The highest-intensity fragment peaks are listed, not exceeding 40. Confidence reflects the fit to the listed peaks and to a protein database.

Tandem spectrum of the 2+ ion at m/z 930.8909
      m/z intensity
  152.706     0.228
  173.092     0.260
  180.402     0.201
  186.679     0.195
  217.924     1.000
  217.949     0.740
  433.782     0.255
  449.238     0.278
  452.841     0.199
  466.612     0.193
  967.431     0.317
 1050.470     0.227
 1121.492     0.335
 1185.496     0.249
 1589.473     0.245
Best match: TAEDSTAAM[+15.9949]SSDSAAGSSAK
Match confidence: about even, 60%
Next best: something unlisted, about even, 40%
Peaks accounted for:
ion	m/z
y5	449.238
y11	967.431
y13	1185.496
b2	173.092
y12-64	1050.470

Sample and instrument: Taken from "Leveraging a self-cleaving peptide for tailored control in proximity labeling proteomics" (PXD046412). The sample is from Homo sapiens. Digested with trypsin. The experiment used Q Exactive HF as its mass spectrometer. The peak lists were processed by MaxQuant, which moves fragments of known charge to their 1+ m/z.